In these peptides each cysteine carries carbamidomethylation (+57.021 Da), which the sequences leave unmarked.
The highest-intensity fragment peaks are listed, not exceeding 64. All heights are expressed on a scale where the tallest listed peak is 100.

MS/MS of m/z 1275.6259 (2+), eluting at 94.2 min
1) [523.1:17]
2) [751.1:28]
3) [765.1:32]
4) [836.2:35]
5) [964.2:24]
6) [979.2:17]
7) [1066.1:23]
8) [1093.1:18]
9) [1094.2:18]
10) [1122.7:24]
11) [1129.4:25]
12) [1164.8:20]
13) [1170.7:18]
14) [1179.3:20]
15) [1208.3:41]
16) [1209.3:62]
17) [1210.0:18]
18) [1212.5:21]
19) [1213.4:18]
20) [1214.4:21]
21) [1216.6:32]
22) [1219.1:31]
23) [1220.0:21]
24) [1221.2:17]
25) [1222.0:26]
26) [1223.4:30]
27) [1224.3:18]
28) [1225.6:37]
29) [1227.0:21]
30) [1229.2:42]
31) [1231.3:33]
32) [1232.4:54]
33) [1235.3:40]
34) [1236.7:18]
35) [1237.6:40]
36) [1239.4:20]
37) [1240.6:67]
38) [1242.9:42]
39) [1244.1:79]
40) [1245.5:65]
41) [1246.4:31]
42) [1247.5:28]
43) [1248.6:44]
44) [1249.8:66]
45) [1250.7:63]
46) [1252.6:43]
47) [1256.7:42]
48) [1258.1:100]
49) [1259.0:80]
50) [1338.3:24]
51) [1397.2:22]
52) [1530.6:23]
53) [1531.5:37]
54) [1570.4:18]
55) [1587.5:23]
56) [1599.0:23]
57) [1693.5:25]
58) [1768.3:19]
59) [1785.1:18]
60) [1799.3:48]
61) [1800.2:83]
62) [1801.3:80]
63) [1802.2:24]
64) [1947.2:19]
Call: VLYEVFPMSFLMEQAGGQAFTGK
Match probability: 90%
Modified residues: none
Elemental formula: C118H176N26O33S2
Precursor error: +1.5 ppm
Explained intensity: 9%
Backbone bonds with an ion: 8 of 22
Peak identities: 523.1: y5, 751.1: b6, 765.1: y8, 836.2: y9, 964.2: y10, 979.2: b8, 1066.1: b9, 1093.1: y11

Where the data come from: Protease: trypsin. Fragment ions were generated by CID. MS2 resolution: low (0.5 m/z tolerance).